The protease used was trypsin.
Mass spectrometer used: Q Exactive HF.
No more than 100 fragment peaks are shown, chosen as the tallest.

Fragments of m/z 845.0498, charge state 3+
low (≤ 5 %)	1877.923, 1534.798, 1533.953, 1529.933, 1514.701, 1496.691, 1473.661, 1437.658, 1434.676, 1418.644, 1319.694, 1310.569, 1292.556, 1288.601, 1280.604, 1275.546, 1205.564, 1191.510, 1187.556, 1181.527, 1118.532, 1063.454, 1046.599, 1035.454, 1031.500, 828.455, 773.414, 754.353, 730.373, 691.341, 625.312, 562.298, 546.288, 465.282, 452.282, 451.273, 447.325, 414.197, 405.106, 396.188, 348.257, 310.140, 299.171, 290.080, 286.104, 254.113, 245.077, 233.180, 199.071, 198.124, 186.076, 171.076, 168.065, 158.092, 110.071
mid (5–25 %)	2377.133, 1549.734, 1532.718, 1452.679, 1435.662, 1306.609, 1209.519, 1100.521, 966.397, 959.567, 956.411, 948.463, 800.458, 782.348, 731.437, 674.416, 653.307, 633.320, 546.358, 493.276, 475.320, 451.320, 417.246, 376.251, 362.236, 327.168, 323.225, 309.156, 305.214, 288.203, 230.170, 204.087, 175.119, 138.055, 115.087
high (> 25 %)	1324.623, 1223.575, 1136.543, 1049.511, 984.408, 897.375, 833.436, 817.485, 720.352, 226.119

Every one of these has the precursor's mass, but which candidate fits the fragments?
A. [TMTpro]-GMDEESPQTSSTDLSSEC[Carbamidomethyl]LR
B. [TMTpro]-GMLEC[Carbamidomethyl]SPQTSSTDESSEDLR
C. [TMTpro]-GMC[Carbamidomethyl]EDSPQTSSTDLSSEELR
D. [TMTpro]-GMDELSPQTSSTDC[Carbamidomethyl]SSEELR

C. Number of matched b and y ions: 4 for A, 4 for B, 22 for C and 9 for D.

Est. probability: 99%
Peaks accounted for: 175.12 = y1, 288.20 = y2, 417.25 = y3, 546.29 = y4, 633.32 = y5, 720.35 = y6, 833.44 = y7, 948.46 = y8, 1049.51 = y9, 1136.54 = y10, 1223.58 = y11, 1324.62 = y12, 1452.68 = y13, 1549.73 = y14, 362.24 = b1, 493.28 = b2, 653.31 = b3, 782.35 = b4, 897.38 = b5, 984.41 = b6, 1209.52 = b8, 1310.57 = b9, 158.09 = y1-17, 1031.50 = y9-18, 1118.53 = y10-18, 1205.56 = y11-18, 1306.61 = y12-18, 1434.68 = y13-18, 1435.66 = y13-17, 1532.72 = y14-17, 966.40 = b6-18, 1063.45 = b7-18, 1191.51 = b8-18, 1292.56 = b9-18, 465.28 = a2, 625.31 = a3, 754.35 = a4, 956.41 = a6, 1181.53 = a8, 198.12 = int PQ-28, 226.12 = int PQ, 245.08 = int ED, 290.08 = int C[Carbamidomethyl]E, 309.16 = int PQT-18, 327.17 = int PQT, 405.11 = int C[Carbamidomethyl]ED, 414.20 = int SPQT, 305.21 = whole tag